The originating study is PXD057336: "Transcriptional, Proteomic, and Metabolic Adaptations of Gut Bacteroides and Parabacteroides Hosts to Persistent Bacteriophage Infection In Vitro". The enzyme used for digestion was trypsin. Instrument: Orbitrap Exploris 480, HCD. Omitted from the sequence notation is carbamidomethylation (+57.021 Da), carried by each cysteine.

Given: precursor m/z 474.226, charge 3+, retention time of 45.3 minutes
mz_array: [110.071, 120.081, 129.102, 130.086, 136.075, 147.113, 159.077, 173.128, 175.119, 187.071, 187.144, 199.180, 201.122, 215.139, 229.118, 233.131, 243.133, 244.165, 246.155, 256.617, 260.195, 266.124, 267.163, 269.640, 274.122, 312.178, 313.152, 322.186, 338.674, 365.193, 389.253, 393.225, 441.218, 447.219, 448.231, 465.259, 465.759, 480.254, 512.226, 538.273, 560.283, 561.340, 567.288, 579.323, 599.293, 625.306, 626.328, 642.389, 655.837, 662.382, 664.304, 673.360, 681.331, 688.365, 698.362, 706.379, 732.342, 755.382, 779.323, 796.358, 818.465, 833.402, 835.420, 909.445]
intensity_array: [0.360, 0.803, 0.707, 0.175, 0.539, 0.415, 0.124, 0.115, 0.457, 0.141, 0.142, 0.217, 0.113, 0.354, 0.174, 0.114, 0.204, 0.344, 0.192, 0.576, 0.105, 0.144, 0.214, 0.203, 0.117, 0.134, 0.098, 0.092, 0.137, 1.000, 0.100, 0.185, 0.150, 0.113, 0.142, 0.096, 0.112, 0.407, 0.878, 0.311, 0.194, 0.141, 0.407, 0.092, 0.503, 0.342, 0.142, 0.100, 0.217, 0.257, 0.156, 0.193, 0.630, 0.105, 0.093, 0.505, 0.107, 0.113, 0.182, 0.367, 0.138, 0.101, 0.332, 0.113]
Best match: HGAVM[Oxidation]IDNSSAFR 0.99
Modifications: oxidation on M5
Monoisotopic mass: 1419.6565 Da
Backbone bonds with an ion: 10 of 12
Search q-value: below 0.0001
Observed mass: 1419.656 Da
Order not shown by the fragments: H1-A3
Labelled peaks: 175.119 is y1 | 322.186 is y2 | 393.225 is y3 | 480.254 is y4 | 567.288 is y5 | 681.331 is y6 | 796.358 is y7 | 909.445 is y8 | 266.124 is b3 | 365.193 is b4 | 512.226 is b5 | 256.617 is b5++ | 625.306 is b6 | 664.304 is y6-NH3 | 779.323 is y7-NH3 | 448.231 is b5-CH4SO | 159.077 is int(SA) | 201.122 is int(ID-CO) | 229.118 is int(ID) | 110.071 is imm. H | 120.081 is imm. F